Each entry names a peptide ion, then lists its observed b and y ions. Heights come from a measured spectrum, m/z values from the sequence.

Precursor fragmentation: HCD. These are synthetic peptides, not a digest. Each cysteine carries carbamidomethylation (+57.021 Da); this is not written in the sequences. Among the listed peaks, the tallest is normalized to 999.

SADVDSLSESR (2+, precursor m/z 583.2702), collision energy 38
793.369  999 <y(7)>
274.103  955 <b(3)>
678.342  783 <y(6)>
159.076  544 <b(2)>
478.226  346 <y(4)>
1007.464  326 <y(9)>
892.437  267 <y(8)>
591.310  194 <y(5)>
262.151  192 <y(2)>
175.119  165 <y(1)>
775.347  138 <b(8)>
391.194  64 <y(3)>
373.172  24 <b(4)>
488.199  14 <b(5)>
1078.501  6 <y(10)>

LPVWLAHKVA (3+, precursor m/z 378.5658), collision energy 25
510.803  999 <y(9)²⁺>
824.478  426 <y(7)>
462.277  327 <y(8)²⁺>
412.742  269 <y(7)²⁺>
525.314  220 <y(5)>
638.398  201 <y(6)>
454.277  165 <y(4)>
496.292  116 <b(4)>
317.218  91 <y(3)>
189.123  62 <y(2)>
211.144  57 <b(2)>
923.546  55 <y(8)>
227.642  28 <y(4)²⁺>
609.376  25 <b(5)>
263.161  18 <y(5)²⁺>
310.213  13 <b(3)>
473.287  9 <b(8)²⁺>
319.703  9 <y(6)²⁺>

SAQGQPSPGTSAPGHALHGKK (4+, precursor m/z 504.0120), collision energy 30
679.370  999 <y(14)²⁺>
453.249  366 <y(14)³⁺>
472.215  244 <b(5)>
944.542  202 <y(9)>
472.775  176 <y(9)²⁺>
159.076  174 <b(2)>
630.844  173 <y(13)²⁺>
602.333  92 <y(12)²⁺>
771.413  84 <y(16)²⁺>
287.135  82 <b(3)>
551.809  82 <y(11)²⁺>
332.229  53 <y(3)>
508.293  52 <y(10)²⁺>
344.156  48 <b(4)>
469.288  46 <y(4)>
656.300  43 <b(7)>
147.113  41 <y(1)>
569.268  39 <b(6)>
722.886  37 <y(15)²⁺>
514.611  36 <y(16)³⁺>
653.409  35 <y(6)>
275.208  31 <y(2)>
582.372  29 <y(5)>
1015.580  26 <y(10)>
315.519  15 <y(9)³⁺>

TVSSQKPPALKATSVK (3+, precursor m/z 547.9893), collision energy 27
721.422  999 <y(14)²⁺>
201.123  174 <b(2)>
1011.620  119 <y(10)>
677.906  70 <y(13)²⁺>
506.314  59 <y(10)²⁺>
147.113  58 <y(1)>
570.361  40 <y(11)²⁺>
288.155  25 <b(3)>
505.298  25 <y(5)>
634.390  25 <y(12)²⁺>
633.393  16 <y(6)>
770.956  14 <y(15)²⁺>
914.567  11 <y(9)>
746.477  10 <y(7)>
631.341  8 <b(6)>
896.484  8 <b(9)>
317.200  8 <y(6)²⁺>
503.246  8 <b(5)>
457.787  7 <y(9)²⁺>
748.428  7 <b(15)²⁺>
373.742  6 <y(7)²⁺>
728.394  6 <b(7)>
1009.568  5 <b(10)>
434.261  5 <y(4)>

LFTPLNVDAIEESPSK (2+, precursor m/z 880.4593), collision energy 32
261.160  999 <b(2)>
975.463  804 <y(9)>
331.198  783 <y(3)>
1188.574  703 <y(11)>
1398.711  620 <y(13)>
699.859  526 <y(13)²⁺>
676.315  474 <y(6)>
860.436  407 <y(8)>
418.230  383 <y(4)>
1074.531  371 <y(10)>
547.272  337 <y(5)>
362.207  272 <b(3)>
1301.658  251 <y(12)>
789.399  240 <y(7)>
750.383  235 <y(14)²⁺>
1499.759  114 <y(14)>
147.113  95 <y(1)>
234.145  86 <y(2)>
572.344  26 <b(5)>
686.387  24 <b(6)>
785.456  18 <b(7)>
459.260  16 <b(4)>

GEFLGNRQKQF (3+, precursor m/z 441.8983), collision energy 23
569.312  999 <y(9)²⁺>
439.236  319 <y(7)²⁺>
495.778  312 <y(8)²⁺>
187.071  178 <b(2)>
334.140  58 <b(3)>
166.086  31 <y(1)>
877.464  20 <y(7)>
294.145  18 <y(2)>
410.725  15 <y(6)²⁺>
633.833  9 <y(10)²⁺>
422.240  8 <y(3)>
579.804  7 <b(10)²⁺>
447.224  6 <b(4)>
550.298  2 <y(4)>
990.548  1 <y(8)>